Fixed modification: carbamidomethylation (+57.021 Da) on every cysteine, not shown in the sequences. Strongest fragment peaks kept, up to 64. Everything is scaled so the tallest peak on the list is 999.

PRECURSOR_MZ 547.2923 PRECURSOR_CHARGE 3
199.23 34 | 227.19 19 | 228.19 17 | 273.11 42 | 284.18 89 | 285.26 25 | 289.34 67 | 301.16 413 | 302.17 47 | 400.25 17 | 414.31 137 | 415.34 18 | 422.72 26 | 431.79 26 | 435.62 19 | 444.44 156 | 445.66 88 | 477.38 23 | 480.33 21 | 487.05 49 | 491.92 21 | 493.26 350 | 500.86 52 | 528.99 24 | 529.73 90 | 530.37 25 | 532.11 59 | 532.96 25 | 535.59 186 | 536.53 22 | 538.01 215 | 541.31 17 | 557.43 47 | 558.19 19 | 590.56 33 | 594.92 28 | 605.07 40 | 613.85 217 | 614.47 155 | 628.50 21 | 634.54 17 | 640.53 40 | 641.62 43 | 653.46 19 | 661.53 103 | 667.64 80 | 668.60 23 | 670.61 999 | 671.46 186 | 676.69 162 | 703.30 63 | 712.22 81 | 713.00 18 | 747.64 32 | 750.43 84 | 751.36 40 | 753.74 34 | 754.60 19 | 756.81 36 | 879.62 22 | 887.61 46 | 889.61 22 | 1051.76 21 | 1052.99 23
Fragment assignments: y12^2 (670.61); b2 (301.16); y13^3 (493.26); y11^2 (613.85); b11^2 (676.69); y8^2 (444.44); b3 (414.31); y12-H2O^2 (661.53); y7 (750.43); b12^2 (712.22); b11-H2O^2 (667.64); y3 (289.34); y9^2 (500.86); y10^2 (557.43); y8 (887.61); a2 (273.11); y7 iso1 (751.36); b5 (640.53); b6 (753.74); b13^2 (747.64); b6 iso1 (754.60); b3 iso1 (415.34)
Best candidate: YHIILLHSCVDAAK
ID confidence: secure, 99%
Modifications: only the fixed ones | Calculated mass: 1638.8552 Da | Intensity explained: 62% | Backbone bonds with an ion: 10 of 13 | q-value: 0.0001 | Taxon: Trypanosoma brucei | Neutral mass: 1638.855 Da

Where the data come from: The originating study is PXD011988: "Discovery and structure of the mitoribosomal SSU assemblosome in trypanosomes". The sample under study is from Trypanosoma brucei brucei TREU927. Affinity-purified small subunit assembly intermediate of the Trypanosoma brucei mitochondrial ribosome was analysed by LC-MS/MS to inventory mitoribosomal proteins and maturation factors. The inventory supported a cryo-EM structure. No comparison groups are designed. Experimental condition: strain: TREU927; material: affinity-purified mitoribosomal small subunit assembly intermediate. Cleavage enzyme: trypsin. The peptides were measured on LTQ Orbitrap Elite. Fragments were measured at unit resolution, so match them within 0.5 m/z.